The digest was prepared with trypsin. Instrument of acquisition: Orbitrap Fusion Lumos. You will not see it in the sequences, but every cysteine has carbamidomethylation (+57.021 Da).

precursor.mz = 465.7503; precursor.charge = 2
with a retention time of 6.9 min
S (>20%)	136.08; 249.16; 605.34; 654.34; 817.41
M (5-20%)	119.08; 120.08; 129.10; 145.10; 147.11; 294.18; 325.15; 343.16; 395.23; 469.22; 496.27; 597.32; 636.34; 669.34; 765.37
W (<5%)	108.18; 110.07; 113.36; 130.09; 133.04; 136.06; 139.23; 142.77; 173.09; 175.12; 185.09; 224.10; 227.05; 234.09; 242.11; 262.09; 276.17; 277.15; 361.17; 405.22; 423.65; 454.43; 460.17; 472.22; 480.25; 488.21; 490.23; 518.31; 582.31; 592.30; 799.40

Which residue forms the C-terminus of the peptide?
That is lysine (K).

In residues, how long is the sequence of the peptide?
8 residues in total.

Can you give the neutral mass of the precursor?
Computed: 929.486 Da. Method: (m/z − 1.00728) × 2.

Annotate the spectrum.
147.11	y1 +K
294.18	y2 +F
395.23	y3 +T
496.27	y4 +T
597.32	y5 +T
654.34	y6 +G
817.41	y7 +Y
277.15	b2 +LY
129.10	y1-H2O
130.09	y1-NH3
276.17	y2-H2O
636.34	y6-H2O
799.40	y7-H2O
249.16	a2
361.17	int(GTTT)
120.08	imm. F
136.08	imm. Y

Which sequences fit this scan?
LYGTTTFK
Certainty: confident, 99%

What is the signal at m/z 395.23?
Ion: y3. m/z: 395.23. Corresponds to the last 3 residues (TFK), charge 1+.